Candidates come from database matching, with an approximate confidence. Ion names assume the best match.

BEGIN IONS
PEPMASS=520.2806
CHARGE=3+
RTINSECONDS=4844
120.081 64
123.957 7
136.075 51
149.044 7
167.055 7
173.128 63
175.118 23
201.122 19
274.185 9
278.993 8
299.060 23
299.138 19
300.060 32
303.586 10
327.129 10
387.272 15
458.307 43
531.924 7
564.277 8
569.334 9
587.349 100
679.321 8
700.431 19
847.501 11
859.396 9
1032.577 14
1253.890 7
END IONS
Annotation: 587.35 y5 | 120.08 imm. F | 173.13 a2 | 136.08 imm. Y | 458.31 y4 | 175.12 y1 | 201.12 b2 | 700.43 y6 | 387.27 y3 | 1032.58 y9 | 847.50 y7 | 274.19 y2 | 569.33 y5-H2O | 859.40 b7
Match: SLYYANFLEALVR
Certainty: near certain
Elemental formula: C74H111N17O20
Calculated mass: 1557.8191 Da
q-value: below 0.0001
Protein: Eukaryotic translation initiation factor 3 subunit J (EIF3J, Q0VCU8)
Order not fixed by the main ion series: S1-L2, A5-N6

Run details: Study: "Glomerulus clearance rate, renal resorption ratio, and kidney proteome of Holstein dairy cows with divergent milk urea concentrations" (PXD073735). The biological material was derived from Bos taurus. The protease used was trypsin. Source instrument: Q Exactive HF.